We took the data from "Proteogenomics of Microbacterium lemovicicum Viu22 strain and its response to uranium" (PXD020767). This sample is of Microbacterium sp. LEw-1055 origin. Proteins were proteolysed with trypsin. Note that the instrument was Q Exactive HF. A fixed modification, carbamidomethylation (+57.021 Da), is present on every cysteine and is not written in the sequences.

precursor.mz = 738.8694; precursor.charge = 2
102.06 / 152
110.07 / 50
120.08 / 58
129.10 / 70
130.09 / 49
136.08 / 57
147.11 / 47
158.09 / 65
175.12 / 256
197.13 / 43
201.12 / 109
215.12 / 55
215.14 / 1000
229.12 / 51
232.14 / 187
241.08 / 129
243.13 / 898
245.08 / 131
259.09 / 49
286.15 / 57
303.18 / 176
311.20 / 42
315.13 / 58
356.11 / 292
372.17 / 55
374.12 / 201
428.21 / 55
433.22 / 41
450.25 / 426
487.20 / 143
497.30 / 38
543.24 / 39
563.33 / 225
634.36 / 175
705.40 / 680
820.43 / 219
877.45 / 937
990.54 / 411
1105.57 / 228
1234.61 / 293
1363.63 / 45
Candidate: IEEDLGDAAIFAGR, probability 0.99
Modified residues: none | Elemental formula: C64H101N17O23 | Backbone bonds with an ion: 13 of 13 | Observed mass: 1475.724 Da
Assignments: imm E = 102.06, imm F = 120.08, y1-17 = 158.09, y1 = 175.12, int DL-28 = 201.12, y2-17 = 215.12, a2 = 215.14, int DL = 229.12, y2 = 232.14, int EE-18 = 241.08, b2 = 243.13, int ED = 245.08, int EE = 259.09, y3-17 = 286.15, y3 = 303.18, int GDAA = 315.13, int EED-18 = 356.11, b3 = 372.17, int EED = 374.12, y4-17 = 433.22, y4 = 450.25, b4 = 487.20, y5 = 563.33, y6 = 634.36, y7 = 705.40, y8 = 820.43, y9 = 877.45, y10 = 990.54, y11 = 1105.57, y12 = 1234.61, y13 = 1363.63